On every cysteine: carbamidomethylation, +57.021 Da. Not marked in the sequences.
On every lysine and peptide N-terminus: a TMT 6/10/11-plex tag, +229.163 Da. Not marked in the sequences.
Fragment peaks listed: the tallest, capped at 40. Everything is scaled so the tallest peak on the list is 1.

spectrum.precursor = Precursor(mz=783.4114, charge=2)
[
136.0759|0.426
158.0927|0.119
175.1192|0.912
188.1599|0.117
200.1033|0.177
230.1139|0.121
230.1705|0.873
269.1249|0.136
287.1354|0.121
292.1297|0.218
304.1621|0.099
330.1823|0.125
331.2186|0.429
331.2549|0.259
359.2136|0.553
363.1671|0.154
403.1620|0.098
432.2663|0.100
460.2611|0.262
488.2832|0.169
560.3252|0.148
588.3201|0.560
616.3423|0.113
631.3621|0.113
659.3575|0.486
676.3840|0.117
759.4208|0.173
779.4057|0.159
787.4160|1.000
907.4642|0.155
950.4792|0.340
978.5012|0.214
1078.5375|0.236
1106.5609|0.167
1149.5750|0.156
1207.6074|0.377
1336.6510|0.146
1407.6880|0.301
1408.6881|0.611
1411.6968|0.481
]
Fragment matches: imm. Y (136.0759), y1-NH3 (158.0927), y1 (175.1192), internal QA (200.1033), internal TQ (230.1139), whole tag (230.1705), y2-NH3 (287.1354), internal QY (292.1297), y2 (304.1621), a1 (331.2186), b1 (359.2136), internal AQY (363.1671), a2 (432.2663), b2 (460.2611), y4 (488.2832), a3 (560.3252), b3 (588.3201), y5 (616.3423), a4 (631.3621), b4 (659.3575), a5 (759.4208), y6 (779.4057), b5 (787.4160), y7 (907.4642), b6 (950.4792), y8 (978.5012), b7 (1078.5375), y9 (1106.5609), b8 (1149.5750), y10 (1207.6074)
Best candidate: ETQAQYQALER (very high, 99%)
Elemental formula: C64[13C]4H109N18[15N]O23
Monoisotopic mass: 1564.8048 Da
Precursor mass error: +2.2 ppm
Bond coverage: 10 of 10
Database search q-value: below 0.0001
From protein: Neurabin-2 (Ppp1r9b, Q6R891)
Species: Mus musculus

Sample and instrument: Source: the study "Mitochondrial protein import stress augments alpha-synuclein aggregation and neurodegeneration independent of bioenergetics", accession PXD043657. Sample origin: Mus musculus. The sample: material: spinal cord, Triton X-100 insoluble fraction; extract: 0.5% Triton X-100 insoluble fraction. Digestion enzyme: trypsin. Instrument of acquisition: Orbitrap Fusion Lumos.